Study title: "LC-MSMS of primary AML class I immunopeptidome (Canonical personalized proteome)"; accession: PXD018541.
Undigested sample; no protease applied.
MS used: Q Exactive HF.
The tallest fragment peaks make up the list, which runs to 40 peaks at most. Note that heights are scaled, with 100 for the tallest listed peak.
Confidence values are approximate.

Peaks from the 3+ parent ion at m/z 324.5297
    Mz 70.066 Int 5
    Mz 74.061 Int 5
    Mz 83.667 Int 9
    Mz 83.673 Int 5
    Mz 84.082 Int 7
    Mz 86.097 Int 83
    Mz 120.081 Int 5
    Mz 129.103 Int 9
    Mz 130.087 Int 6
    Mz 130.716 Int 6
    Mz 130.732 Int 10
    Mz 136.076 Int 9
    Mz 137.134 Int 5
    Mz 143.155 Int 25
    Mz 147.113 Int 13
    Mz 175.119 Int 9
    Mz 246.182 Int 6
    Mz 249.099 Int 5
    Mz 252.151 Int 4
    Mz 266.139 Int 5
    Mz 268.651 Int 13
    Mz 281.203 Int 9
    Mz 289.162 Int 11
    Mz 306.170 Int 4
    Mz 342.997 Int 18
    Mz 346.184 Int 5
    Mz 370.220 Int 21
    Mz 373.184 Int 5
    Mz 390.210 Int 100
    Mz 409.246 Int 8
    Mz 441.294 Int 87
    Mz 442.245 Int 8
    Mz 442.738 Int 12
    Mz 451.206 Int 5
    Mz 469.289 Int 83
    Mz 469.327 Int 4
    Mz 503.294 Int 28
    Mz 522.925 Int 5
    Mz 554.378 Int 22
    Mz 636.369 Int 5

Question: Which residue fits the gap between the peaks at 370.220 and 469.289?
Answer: The gap equals 99.069 and corresponds to valine (V), which has a residue mass of 99.068.

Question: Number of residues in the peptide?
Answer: 9 amino acid residues.

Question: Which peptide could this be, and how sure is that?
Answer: {"GRVGVITNR": "99%"}

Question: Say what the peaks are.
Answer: 74.061 [immonium T], 86.097 [immonium L/I], 175.119 [y1], 252.151 [y4++], 289.162 [y2], 370.220 [b4], 373.184 [y3-NH3], 390.210 [y3], 441.294 [a5], 469.289 [b5], 503.294 [y4]

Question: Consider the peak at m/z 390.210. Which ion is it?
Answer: The ion y3 gives the peak at m/z 390.210; it corresponds to the last 3 residues (TNR), charge 1+.